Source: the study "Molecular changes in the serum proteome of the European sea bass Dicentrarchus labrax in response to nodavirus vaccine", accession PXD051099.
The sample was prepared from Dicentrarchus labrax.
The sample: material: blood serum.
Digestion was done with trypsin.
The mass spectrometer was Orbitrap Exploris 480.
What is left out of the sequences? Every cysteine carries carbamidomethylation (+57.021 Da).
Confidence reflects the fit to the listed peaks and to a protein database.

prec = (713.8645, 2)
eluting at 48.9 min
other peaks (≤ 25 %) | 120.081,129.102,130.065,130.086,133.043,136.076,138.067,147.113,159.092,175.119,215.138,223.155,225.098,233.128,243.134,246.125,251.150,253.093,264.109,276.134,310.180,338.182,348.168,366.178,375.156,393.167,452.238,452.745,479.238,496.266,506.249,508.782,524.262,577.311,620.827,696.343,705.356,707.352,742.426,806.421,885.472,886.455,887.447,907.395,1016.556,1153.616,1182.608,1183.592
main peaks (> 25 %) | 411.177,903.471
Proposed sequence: WSHLPVCTSALR
Reliability: 99%
Lower-ranked matches: none
Modified residues: only the fixed ones
Elemental formula: C63H99N19O17S
Explained intensity: 81%
Measured neutral mass: 1425.714 Da
Specificity: one end was not made by the enzyme
Residues the ladder does not order: C7-L11
Marked peaks: 133.043 [C(cam) immonium], 159.092 [W immonium], 175.119 [y1+], 223.155 [internal-HL-CO], 225.098 [internal-SH], 246.125 [a2+], 251.150 [internal-HL], 338.182 [internal-SHL], 393.167 [b3-H2O+], 411.177 [b3+], 452.238 [y8++], 496.266 [a4+], 506.249 [b4-H2O+], 508.782 [y9++], 524.262 [b4+], 577.311 [y10++], 620.827 [y11++], 705.356 [precursor-NH3++], 707.352 [y6+], 806.421 [y7+], 903.471 [y8+], 1016.556 [y9+], 1153.616 [y10+]